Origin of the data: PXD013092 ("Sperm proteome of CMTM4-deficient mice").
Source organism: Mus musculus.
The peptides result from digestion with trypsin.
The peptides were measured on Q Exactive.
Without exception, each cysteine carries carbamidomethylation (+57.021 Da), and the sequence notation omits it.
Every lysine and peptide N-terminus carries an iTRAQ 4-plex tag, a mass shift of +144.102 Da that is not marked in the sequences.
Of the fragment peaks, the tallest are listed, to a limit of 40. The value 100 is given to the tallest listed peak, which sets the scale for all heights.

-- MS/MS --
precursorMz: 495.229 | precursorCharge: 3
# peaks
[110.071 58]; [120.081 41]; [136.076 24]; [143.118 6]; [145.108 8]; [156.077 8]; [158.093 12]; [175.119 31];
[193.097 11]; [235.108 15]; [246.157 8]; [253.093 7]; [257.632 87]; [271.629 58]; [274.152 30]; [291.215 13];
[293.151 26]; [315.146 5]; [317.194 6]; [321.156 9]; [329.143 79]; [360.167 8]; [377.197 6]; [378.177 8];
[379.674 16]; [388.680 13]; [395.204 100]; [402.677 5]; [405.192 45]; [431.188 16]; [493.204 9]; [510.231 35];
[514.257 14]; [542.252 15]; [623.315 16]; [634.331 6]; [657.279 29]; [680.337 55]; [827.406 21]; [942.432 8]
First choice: EMHDFGLDGYR 99%
Elemental formula: C62[13C]3H94N17[15N]O20S
Monoisotopic mass: 1482.6683 Da
Share of listed intensity explained: 77%
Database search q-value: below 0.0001
Marked peaks: 175.119 y(1) +R, 395.204 y(3) +GY, 510.231 y(4) +D, 623.315 y(5) +L, 680.337 y(6) +G, 827.406 y(7) +F, 942.432 y(8) +D, 274.152 b(1) +E, 405.192 b(2) +M, 542.252 b(3) +H, 271.629 b(3)++, 657.279 b(4) +D, 329.143 b(4)++, 402.677 b(5)++ +F, 431.188 b(6)++ +G, 158.093 y(1)-NH3, 321.156 y(2)-NH3, 378.177 y(3)-NH3, 493.204 y(4)-NH3, 246.157 a(1), 377.197 a(2), 514.257 a(3), 253.093 internal HD, 110.071 immonium H, 120.081 immonium F, 136.076 immonium Y, 145.108 cleaved tag